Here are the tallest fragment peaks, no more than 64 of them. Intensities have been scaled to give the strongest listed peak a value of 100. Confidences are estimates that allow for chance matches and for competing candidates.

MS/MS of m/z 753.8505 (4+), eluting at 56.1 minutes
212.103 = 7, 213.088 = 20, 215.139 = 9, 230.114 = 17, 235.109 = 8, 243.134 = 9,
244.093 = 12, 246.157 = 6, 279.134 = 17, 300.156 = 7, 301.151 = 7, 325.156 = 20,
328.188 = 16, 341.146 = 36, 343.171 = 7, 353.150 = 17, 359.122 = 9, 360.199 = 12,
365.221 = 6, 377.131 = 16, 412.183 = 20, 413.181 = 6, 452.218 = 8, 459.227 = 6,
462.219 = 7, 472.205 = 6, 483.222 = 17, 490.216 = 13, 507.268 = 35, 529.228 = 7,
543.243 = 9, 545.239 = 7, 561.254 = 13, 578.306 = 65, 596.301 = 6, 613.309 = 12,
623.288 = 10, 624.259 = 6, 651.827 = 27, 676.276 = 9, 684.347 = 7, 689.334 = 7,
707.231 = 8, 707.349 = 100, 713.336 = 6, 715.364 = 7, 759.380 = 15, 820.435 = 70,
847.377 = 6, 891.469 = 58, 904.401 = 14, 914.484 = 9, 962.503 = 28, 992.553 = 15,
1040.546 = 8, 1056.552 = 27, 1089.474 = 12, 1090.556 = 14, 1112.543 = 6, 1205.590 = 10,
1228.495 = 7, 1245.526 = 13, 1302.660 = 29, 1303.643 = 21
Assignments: 246.157: y_2; 360.199: y_3; 507.268: y_4; 578.306: y_5; 707.349: y_6; 820.435: y_7; 891.469: y_8; 962.503: y_9; 1090.556: y_10; 1205.590: y_11; 1302.660: y_12; 651.827: y_12^2; 377.131: b_4; 490.216: b_5; 561.254: b_6; 676.276: b_7; 904.401: b_9; 1089.474: b_11; 343.171: y_3-NH3; 689.334: y_6-H2O; 244.093: b_3-H2O; 359.122: b_4-H2O; 472.205: b_5-H2O; 543.243: b_6-H2O; 1245.526: b_13-H2O; 462.219: a_5; 212.103: int. ATG-H2O; 213.088: int. PD; 215.139: int. IE-CO; 230.114: int. ATG; 235.109: int. SF; 243.134: int. IE; 300.156: int. DLA; 301.151: int. ATGA; 341.146: int. PDQ; 412.183: int. APDQ; 483.222: int. PDQAA
Candidate peptides:
#1 SSSDLADLDNASSFATGAPDQAAIEAFNAR, 99%
Molecular formula: C126H194N36O50 | Theoretical neutral mass: 3011.3745 Da | Precursor mass error: -0.5 ppm | Matched intensity: 73% | Cleavages seen: 17 of 29 | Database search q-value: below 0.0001 | Source protein: Ribosomal protein L5 C-terminal domain-containing protein (FUG_LOCUS421445, A0A2H3HU00) | Taxon: Gibberella zeae

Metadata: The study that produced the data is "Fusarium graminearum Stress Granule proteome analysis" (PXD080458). The sample comes from Fusarium graminearum. The study characterises heat shock-induced stress granule-like structures in the wheat pathogen Fusarium graminearum, using purification followed by RNA-seq and proteomics. Proteins in the stress granule-enriched fraction were compared with whole-cell lysate under heat shock to find putative stress granule components, such as the mRNA export factor FgYra1. Recorded for this sample: extract: stress granule-enriched fraction. Proteolysis: trypsin. Acquired on Q Exactive.